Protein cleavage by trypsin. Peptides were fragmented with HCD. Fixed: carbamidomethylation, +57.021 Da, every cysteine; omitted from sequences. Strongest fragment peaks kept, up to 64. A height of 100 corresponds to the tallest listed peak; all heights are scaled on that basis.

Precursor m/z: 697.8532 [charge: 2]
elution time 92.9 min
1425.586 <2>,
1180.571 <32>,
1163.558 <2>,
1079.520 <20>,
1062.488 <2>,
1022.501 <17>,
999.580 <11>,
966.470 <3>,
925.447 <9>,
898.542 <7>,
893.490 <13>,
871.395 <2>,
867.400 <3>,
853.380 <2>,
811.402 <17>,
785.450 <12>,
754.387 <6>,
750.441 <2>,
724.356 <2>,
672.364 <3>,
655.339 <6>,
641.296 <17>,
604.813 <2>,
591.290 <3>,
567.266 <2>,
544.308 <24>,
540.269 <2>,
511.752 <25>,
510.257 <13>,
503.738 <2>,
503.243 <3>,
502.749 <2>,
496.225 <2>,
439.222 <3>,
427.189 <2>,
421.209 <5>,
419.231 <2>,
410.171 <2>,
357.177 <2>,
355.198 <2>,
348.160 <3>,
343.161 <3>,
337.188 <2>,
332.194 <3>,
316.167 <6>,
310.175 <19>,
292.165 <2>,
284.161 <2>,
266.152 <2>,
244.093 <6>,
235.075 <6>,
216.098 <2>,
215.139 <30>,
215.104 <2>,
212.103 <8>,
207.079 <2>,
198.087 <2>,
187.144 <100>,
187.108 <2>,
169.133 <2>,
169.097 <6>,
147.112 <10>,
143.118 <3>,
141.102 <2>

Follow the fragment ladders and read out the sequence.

A neutral mass of 1393.692 Da follows from the precursor at m/z 697.8532 with charge 2+.

y-ion ladder, read starting at the C-terminus, from H2O plus a proton (19.018):
y1 147.112: +128.094 = K
y2 310.175: +163.063 = Y
y3 439.222: +129.047 = E
y4 510.257: +71.035 = A
y5 641.296: +131.039 = M
y6 754.387: +113.091 = L/I
y7 811.402: +57.015 = G
y8 925.447: +114.045 = N
y9 1022.501: +97.054 = P
y10 1079.520: +57.019 = G
y11 1180.571: +101.051 = T
Between the last y ion and the whole peptide (MH+): 214.13 = a mass that would fit L/I + T

Combined: <214.13>TGPNGLMAEYK. These steps give only the mass of each gap. Leu and Ile weigh the same, so both are written L.

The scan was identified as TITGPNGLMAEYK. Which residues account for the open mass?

The gap of 214.13 is TI, calculated 214.132.
The peptide's calculated mass is 1393.691 Da.

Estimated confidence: 99%
Assigned peaks: 147.112 (y1), 187.144 (a2), 212.103 (int. PN), 215.139 (b2), 292.165 (y2-18), 310.175 (y2), 316.167 (int. LMA), 355.198 (b4-18), 421.209 (y3-18), 439.222 (y3), 502.749 (y9-18^2), 503.243 (y9-17^2), 510.257 (y4), 511.752 (y9^2), 540.269 (y10^2), 641.296 (y5), 754.387 (y6), 811.402 (y7), 925.447 (y8), 1022.501 (y9), 1062.488 (y10-17), 1079.520 (y10), 1163.558 (y11-17), 1180.571 (y11)